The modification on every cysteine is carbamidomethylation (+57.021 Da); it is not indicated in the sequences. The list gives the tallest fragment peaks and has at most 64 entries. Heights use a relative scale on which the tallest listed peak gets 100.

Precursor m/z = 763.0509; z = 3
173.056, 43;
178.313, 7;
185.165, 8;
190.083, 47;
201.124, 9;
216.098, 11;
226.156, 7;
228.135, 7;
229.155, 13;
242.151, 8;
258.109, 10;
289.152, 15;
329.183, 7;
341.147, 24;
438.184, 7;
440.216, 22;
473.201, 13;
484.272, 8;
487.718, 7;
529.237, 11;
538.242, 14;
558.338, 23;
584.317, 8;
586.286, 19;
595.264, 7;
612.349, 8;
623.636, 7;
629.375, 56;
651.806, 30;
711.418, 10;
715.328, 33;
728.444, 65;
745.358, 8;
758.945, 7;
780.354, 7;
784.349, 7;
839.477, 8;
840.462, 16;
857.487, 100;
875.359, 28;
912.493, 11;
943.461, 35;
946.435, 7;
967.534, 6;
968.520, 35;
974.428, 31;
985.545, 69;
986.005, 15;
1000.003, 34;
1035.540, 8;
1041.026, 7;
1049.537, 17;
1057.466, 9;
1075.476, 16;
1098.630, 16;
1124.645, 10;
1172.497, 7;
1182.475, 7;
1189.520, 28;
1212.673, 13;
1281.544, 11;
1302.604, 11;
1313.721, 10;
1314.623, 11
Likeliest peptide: DNKDLECVTNLQEVARIVGN
Reliability: 99%
Close rivals: none
Modified residues: only the fixed ones | Calculated mass: 2286.1274 Da | Share of listed intensity explained: 86% | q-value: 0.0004 | Protein match: Lysosomal protective protein (CTSA, P10619) | Measured neutral mass: 2286.131 Da | Stretches of unproven order: D1-D4, G19-N20
Labelled peaks: y2-NH3+ at 173.056, y2+ at 190.083, internal-VT at 201.124, internal-TN at 216.098, internal-NL at 228.135, internal-LQ at 242.151, internal-QE at 258.109, y3+ at 289.152, internal-TNL at 329.183, b3-NH3+ at 341.147, b7++ at 438.184, b4+ at 473.201, y9-H2O++ at 484.272, b8++ at 487.718, b9-H2O++ at 529.237, b9++ at 538.242, y5+ at 558.338, b5+ at 586.286, b10++ at 595.264, y6-NH3+ at 612.349, y6+ at 629.375, b11++ at 651.806, y7-NH3+ at 711.418, b6+ at 715.328, y7+ at 728.444, b13++ at 780.354, y8-H2O+ at 839.477, y8-NH3+ at 840.462, y8+ at 857.487, b7+ at 875.359, b16++ at 943.461, a8+ at 946.435, y9-H2O+ at 967.534, y9-NH3+ at 968.520, b8+ at 974.428, y9+ at 985.545, b17++ at 1000.003, b18-NH3++ at 1041.026, b18++ at 1049.537, b9-H2O+ at 1057.466, b9+ at 1075.476, y10+ at 1098.630, b10-NH3+ at 1172.497, b10+ at 1189.520, y11+ at 1212.673, b11+ at 1302.604, y12+ at 1313.721

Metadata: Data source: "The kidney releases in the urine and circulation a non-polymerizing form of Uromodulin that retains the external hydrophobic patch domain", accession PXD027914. Species sampled: Homo sapiens. Recorded for this sample: method: Orbitrap Fusion Lumos, chymotrypsin digest, EThcD. For digestion, chymotrypsin was used. Fragmentation was done with HCD.